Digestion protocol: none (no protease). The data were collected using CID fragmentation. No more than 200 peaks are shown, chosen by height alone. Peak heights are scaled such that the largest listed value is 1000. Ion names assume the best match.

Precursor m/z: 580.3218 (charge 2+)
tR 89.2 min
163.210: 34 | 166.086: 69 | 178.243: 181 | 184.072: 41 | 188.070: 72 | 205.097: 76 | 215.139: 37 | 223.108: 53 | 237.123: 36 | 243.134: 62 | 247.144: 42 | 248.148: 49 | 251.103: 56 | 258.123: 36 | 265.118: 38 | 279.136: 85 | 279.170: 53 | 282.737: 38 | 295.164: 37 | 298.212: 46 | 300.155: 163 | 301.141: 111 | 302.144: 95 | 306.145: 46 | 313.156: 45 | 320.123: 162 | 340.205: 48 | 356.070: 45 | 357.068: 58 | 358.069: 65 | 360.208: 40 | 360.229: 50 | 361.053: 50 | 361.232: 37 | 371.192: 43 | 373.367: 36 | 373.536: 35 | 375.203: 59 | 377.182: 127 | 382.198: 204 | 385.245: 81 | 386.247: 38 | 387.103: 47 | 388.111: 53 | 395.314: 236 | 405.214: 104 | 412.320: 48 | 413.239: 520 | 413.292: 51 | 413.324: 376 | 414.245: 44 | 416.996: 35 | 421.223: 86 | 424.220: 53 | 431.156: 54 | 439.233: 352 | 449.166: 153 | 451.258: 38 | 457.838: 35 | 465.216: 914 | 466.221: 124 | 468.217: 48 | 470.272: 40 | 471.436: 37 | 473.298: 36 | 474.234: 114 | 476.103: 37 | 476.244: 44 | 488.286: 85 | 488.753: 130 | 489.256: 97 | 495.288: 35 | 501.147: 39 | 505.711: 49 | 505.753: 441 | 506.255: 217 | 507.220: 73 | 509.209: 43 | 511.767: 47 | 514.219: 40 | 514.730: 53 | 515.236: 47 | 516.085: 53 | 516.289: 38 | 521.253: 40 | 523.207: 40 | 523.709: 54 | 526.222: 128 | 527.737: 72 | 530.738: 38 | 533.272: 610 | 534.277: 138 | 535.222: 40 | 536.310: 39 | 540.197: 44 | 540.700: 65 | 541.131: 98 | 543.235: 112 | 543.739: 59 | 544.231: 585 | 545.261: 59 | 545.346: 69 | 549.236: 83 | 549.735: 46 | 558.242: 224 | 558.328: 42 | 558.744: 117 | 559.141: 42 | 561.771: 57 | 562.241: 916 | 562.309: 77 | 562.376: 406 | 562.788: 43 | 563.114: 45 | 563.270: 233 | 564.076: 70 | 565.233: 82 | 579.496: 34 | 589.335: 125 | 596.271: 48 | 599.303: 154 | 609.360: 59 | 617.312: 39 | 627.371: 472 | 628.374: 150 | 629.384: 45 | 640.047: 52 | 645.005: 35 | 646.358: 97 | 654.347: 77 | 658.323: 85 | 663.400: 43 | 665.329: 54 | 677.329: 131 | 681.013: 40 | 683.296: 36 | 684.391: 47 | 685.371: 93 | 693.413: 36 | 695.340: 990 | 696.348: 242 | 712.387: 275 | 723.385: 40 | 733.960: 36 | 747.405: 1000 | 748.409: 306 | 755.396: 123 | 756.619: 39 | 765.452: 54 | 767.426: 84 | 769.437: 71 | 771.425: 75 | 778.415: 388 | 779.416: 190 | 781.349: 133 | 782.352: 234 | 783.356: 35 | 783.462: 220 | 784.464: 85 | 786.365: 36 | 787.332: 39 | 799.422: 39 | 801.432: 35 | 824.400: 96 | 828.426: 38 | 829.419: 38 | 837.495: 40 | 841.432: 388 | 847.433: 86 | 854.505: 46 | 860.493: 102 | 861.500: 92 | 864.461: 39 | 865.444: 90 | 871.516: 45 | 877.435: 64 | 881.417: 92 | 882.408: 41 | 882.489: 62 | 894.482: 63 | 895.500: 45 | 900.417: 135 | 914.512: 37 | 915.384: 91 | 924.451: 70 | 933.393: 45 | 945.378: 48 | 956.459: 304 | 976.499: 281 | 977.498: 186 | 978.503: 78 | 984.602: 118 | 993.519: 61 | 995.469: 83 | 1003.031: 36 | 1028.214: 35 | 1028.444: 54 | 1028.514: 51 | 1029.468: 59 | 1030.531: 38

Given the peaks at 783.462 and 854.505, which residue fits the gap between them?
The peaks are 71.043 apart, matching alanine (A) with residue mass 71.037.

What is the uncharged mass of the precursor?
Applying (m/z − 1.00728) × 2 yields 1158.629 Da.

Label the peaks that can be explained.
205.097  y1+
300.155  b3+
306.145  y2+
377.182  y3+
385.245  a4+
386.247  a4+ isotope
413.239  b4+
414.245  b4+ isotope
533.272  y5+
534.277  y5+ isotope
609.360  b6-H2O+
627.371  b6+
628.374  b6+ isotope
646.358  y6+
684.391  b7+
747.405  y7+
748.409  y7+ isotope
765.452  b8-H2O+
783.462  b8+
784.464  b8+ isotope
854.505  b9+
860.493  y8+
861.500  y8+ isotope

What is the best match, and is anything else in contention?
GELITIGVATW
Est. probability: 99%

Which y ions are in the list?
y1, y2, y3, y5, y6, y7 and y8.

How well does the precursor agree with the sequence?
Since the calculated m/z is 580.3215, the error works out to +0.5 ppm.